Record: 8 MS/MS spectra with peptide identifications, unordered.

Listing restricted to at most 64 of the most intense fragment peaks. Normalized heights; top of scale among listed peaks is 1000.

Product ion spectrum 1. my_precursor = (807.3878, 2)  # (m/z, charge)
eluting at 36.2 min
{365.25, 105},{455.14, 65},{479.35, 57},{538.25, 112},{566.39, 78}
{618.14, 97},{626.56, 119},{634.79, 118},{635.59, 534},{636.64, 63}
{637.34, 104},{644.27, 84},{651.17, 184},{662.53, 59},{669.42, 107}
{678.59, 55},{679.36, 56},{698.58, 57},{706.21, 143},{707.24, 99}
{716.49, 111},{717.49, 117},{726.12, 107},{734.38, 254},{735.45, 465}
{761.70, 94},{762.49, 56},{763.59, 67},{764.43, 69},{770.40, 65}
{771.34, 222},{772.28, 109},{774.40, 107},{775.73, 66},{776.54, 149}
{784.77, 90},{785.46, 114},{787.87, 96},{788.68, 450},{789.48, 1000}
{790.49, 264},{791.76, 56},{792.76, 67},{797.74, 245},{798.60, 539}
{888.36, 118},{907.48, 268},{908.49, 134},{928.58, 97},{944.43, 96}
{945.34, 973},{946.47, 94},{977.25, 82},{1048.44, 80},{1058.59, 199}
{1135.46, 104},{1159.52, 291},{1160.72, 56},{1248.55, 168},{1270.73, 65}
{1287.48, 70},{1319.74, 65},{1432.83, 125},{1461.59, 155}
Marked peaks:
455.14  b3
479.35  y3
538.25  b4-H2O
566.39  y4
637.34  y5
644.27  y11++
651.17  b5-H2O
774.40  y6
798.60  prec-H2O++
888.36  y7
945.34  y8
946.47  y8 iso1
977.25  b8
1048.44  b9
1058.59  y9
1135.46  b10
1159.52  y10
1287.48  y11
1461.59  b12
Assignment: YYQTIGNHASYYK(+6.02) (prob. 0.99)
Precursor mass error: -0.4 ppm; Residues the ladder does not order: none

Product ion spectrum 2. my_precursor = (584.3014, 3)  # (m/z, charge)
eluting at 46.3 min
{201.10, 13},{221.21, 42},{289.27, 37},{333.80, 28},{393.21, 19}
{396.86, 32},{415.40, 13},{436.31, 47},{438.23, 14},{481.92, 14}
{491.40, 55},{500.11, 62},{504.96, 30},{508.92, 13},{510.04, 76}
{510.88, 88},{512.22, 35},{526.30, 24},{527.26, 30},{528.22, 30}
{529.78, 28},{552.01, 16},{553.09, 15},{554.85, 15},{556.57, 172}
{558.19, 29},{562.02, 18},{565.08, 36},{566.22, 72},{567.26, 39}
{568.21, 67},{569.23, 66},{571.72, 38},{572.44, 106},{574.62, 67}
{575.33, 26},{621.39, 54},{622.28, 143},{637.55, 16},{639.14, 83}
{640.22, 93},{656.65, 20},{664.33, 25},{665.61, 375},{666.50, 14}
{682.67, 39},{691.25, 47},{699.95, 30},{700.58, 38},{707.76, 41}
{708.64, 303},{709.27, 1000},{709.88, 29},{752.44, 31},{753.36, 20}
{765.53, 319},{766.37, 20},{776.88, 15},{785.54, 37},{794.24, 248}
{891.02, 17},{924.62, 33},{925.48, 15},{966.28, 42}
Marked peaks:
221.21  b2
436.31  y7++
510.88  y13+++
527.26  y4
556.57  y9++
622.28  y10++
639.14  b6
665.61  y11++
709.27  y12++
752.44  b7
765.53  y13++
794.24  y14++
Assignment: YGISSMIQSQEK(+6.02)PDR(+6.02) (prob. 0.99)
Precursor mass error: +3.7 ppm; Residues the ladder does not order: S9-E11, K12-R15

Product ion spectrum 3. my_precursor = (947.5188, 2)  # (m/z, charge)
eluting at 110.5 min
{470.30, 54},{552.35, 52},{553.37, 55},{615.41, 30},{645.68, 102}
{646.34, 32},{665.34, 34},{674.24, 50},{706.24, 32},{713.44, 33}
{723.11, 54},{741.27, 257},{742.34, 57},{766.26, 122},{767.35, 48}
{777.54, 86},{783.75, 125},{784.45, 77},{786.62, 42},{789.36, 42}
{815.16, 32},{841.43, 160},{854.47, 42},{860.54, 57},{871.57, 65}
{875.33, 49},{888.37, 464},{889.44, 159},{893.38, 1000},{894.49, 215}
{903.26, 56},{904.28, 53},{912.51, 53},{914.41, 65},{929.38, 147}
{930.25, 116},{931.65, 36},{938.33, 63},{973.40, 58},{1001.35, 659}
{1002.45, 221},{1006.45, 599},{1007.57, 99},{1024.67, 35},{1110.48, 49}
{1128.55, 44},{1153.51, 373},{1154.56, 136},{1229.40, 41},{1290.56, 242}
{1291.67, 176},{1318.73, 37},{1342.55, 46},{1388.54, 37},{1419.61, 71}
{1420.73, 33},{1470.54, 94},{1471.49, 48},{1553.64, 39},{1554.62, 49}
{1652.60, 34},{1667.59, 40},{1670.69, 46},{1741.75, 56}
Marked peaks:
552.35  y5
645.68  y11++
665.34  y6
723.11  b6-H2O
741.27  b6
742.34  b6 iso1
783.75  y13++
841.43  y14++
875.33  y8-H2O
888.37  b7
889.44  b7 iso1
893.38  y8
894.49  y8 iso1
938.33  prec-H2O++
973.40  a8
1001.35  b8
1002.45  b8 iso1
1006.45  y9
1007.57  y9 iso1
1153.51  y10
1154.56  y10 iso1
1229.40  b10
1290.56  y11
1291.67  y11 iso1
1342.55  b11
1419.61  y12
1420.73  y12 iso1
1470.54  b12
1471.49  b12 iso1
1553.64  b13-H2O
1554.62  b13-NH3
1670.69  b14
1741.75  b15
Assignment: VLDFEHFLPMLQTVAK(+6.02) (prob. 0.99)
Precursor mass error: +3.4 ppm; Residues the ladder does not order: V1-L2, P9-M10, T13-V14

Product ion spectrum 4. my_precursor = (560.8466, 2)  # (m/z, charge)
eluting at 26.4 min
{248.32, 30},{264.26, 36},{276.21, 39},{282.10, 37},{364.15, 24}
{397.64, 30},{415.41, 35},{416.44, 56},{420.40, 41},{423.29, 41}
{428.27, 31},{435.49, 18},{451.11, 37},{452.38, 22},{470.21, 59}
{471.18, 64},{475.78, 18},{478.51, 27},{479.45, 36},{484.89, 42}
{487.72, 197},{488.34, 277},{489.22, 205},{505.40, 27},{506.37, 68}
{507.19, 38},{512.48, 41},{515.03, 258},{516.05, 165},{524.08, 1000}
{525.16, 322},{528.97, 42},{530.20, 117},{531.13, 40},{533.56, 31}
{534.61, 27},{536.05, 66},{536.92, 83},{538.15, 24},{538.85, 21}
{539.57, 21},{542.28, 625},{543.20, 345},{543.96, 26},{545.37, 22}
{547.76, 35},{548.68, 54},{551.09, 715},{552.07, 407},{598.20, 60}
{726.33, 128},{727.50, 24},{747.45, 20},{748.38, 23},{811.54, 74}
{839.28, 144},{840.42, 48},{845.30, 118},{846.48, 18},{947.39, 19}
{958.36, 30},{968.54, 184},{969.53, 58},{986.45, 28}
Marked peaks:
276.21  b2
282.10  y2
470.21  b4
598.20  b5
726.33  b6
727.50  b6 iso1
748.38  y6
839.28  b7
840.42  b7 iso1
845.30  y7
846.48  y7 iso1
958.36  y8
968.54  b8
969.53  b8 iso1
Assignment: R(+6.02)LPPQQIEK(+6.02) (prob. 0.99)
Precursor mass error: -1.5 ppm; Residues the ladder does not order: none

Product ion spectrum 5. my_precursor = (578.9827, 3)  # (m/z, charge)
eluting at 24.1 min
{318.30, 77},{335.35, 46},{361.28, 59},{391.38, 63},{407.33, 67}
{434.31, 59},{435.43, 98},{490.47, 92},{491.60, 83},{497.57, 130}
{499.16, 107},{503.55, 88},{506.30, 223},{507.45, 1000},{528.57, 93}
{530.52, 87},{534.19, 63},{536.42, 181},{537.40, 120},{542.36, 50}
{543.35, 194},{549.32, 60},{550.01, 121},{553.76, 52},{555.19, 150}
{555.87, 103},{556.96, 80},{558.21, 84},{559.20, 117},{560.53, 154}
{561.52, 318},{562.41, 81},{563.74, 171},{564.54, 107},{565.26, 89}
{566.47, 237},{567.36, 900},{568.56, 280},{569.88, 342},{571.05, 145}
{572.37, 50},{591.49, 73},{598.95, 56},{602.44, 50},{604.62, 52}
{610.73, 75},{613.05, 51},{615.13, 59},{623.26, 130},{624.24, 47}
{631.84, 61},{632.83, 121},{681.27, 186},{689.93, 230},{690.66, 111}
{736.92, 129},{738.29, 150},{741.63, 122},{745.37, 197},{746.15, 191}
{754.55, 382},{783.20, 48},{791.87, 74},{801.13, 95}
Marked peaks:
391.38  y3
490.47  y4 or b10-H2O++
591.49  y5
604.62  y10++
623.26  b12++
632.83  y11++
689.93  y12++
738.29  y6
741.63  b14++
754.55  y13++
791.87  b15++
Assignment: AGVENGK(+6.02)PTHFTVHTK(+6.02) (prob. 0.99)
Precursor mass error: +0.6 ppm; Residues the ladder does not order: A1-V3, K7-H10

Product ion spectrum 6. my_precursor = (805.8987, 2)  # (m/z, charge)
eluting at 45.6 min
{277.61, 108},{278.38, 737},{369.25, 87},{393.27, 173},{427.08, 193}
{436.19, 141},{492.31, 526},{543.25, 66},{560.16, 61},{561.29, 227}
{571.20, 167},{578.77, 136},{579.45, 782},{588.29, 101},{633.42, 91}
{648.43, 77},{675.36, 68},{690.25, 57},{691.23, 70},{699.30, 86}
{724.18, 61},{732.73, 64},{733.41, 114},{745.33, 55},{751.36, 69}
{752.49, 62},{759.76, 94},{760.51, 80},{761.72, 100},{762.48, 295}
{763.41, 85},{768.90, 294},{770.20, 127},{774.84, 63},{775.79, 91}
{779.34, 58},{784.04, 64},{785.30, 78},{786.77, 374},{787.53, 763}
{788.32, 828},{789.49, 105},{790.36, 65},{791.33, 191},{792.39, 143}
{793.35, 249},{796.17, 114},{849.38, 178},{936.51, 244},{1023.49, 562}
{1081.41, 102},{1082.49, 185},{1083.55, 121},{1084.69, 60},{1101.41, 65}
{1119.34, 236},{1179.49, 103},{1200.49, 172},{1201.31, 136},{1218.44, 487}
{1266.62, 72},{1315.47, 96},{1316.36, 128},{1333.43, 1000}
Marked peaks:
278.38  y2
393.27  y3
492.31  y4
560.16  a6
571.20  b6-NH3
588.29  b6
648.43  y6
675.36  b7
699.30  y14++
762.48  y7
763.41  y7 iso1
849.38  y8 or b9
936.51  y9
1023.49  y10
1101.41  b12-H2O
1119.34  b12
1179.49  y12
1200.49  b13-H2O
1201.31  b13-H2O iso1
1218.44  b13
1266.62  y13
1315.47  b14-H2O
1333.43  b14
Assignment: VNMSGVSSSNGVVDPR(+6.02) (prob. 0.99)
Precursor mass error: +0.2 ppm; Residues the ladder does not order: V1-N2, G5-V6, G11-V12, P15-R16

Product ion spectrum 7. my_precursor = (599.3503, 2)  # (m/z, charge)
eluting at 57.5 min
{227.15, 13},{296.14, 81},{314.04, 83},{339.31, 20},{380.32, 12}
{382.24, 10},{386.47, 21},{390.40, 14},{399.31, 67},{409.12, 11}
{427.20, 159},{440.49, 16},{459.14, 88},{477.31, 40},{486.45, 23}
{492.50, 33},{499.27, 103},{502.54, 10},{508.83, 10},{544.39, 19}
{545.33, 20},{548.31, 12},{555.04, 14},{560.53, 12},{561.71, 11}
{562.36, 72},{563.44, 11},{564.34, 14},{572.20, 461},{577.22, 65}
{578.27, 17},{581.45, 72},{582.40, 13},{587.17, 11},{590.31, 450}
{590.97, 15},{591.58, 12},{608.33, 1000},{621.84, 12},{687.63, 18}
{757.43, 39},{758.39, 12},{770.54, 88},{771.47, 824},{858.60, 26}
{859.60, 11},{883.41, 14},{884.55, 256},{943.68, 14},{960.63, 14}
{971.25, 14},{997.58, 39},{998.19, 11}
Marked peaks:
296.14  b3-H2O
314.04  b3
386.47  y7++
399.31  a4
427.20  b4
499.27  y9++
562.36  a5
572.20  b5-H2O
608.33  y6
771.47  y7
884.55  y8
997.58  y9
Assignment: LSILYPATTGR(+6.02) (prob. 0.99)
Precursor mass error: -0.0 ppm; Residues the ladder does not order: L1-S2, P6-R11

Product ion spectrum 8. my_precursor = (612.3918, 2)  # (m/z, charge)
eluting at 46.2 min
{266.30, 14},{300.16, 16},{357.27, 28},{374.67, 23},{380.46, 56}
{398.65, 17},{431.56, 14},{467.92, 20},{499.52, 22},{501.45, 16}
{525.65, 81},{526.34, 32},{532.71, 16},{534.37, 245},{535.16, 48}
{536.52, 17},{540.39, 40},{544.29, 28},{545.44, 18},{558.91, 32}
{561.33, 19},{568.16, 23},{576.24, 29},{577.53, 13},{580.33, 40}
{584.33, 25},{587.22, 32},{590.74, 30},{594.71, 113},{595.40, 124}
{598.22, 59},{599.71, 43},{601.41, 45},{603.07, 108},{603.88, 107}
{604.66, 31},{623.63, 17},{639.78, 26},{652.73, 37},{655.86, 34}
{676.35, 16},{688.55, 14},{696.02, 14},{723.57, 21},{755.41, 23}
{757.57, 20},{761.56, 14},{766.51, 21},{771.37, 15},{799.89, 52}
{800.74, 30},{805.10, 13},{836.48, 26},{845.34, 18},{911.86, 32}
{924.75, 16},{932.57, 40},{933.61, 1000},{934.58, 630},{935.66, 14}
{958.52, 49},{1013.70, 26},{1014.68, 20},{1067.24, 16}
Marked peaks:
380.46  y4
525.65  y10-H2O++
534.37  y10++
603.07  prec-H2O++
723.57  y7
836.48  y8
933.61  y9
934.58  y9 iso1
Assignment: GVK(+6.02)PITLELGGK(+6.02) (prob. 0.99)
Precursor mass error: +0.2 ppm; Residues the ladder does not order: G1-V2, T6-E8, L9-K12

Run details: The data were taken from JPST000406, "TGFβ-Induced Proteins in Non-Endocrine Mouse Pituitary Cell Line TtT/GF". The sample originates from Mus musculus. The digest was prepared with trypsin. Spectra were acquired on LTQ Orbitrap. MS2 resolution: low (0.5 m/z tolerance).